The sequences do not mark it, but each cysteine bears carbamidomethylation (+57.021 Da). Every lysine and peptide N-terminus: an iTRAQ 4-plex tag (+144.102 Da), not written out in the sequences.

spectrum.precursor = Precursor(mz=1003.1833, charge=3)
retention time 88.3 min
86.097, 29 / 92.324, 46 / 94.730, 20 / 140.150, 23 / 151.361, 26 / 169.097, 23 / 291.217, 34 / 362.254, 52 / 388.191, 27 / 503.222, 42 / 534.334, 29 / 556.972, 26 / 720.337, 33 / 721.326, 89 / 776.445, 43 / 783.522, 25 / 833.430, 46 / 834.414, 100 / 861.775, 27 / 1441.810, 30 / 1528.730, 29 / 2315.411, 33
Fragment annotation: y1 +K = 291.22; y2 +A = 362.25; y4 +TA = 534.33; b2 +EN = 388.19; b3 +N[Deamidated] = 503.22; b5 +FA = 721.33; b6 +L = 834.41; PA internal = 169.10; imm. L/I = 86.10
Candidate sequences: {"ENN[Deamidated]FALPAVNCVGTDSINAVLETAAK": 0.80, "EN[Deamidated]NFALPAVNCVGTDSINAVLETAAK": 0.10}
Too few site-determining ions to place the modification firmly.
Neutral mass: 3006.528 Da

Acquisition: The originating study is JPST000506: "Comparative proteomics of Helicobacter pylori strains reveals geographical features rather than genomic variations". Conditions of this sample: organism: Helicobacter pylori. The proteins had been digested by trypsin.